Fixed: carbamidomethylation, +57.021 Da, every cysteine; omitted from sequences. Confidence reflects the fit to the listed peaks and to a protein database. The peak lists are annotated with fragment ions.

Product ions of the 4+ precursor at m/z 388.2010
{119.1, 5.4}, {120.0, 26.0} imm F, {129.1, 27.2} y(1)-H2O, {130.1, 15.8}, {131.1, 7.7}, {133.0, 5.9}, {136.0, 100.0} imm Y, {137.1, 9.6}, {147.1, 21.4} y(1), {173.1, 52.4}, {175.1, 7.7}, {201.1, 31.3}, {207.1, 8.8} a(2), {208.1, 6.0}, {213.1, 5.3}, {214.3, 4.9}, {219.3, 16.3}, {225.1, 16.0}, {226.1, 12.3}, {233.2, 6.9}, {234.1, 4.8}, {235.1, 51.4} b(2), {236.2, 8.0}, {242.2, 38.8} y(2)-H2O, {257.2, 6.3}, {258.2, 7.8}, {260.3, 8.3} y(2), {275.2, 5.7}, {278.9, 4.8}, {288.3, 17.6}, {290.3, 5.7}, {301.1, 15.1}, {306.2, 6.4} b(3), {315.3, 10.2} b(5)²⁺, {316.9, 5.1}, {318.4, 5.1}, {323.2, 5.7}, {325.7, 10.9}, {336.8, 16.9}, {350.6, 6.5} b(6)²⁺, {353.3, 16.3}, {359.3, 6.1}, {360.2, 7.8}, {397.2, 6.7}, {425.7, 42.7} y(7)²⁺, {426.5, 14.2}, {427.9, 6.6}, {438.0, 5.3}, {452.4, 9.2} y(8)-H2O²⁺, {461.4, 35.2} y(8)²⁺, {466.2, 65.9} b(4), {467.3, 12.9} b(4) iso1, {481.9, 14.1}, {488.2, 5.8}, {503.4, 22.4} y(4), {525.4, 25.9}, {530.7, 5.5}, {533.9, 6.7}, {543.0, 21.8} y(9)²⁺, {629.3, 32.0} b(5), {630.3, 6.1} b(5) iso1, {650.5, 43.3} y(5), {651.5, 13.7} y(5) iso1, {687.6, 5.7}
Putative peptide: PHACYATVFDKLK
Confidence: almost certain
Mods: only the fixed ones | Elemental formula: C71H108N18O19S | Monoisotopic mass: 1548.7759 Da | Matched intensity: 58% | Bond coverage: 9 of 12 | Precursor neutral mass: 1548.775 Da | Cleavage: one end was not made by the enzyme

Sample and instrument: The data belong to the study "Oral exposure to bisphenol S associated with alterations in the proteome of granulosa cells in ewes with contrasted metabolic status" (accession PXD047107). This one is from Ovis aries. Sample details: strain: Ile-de-France; material: granulosa cells from preovulatory follicles; fraction: gel band 3. Digestion: trypsin. Recorded on LTQ Orbitrap Velos. The fragment scans are low resolution (about ±0.5 m/z).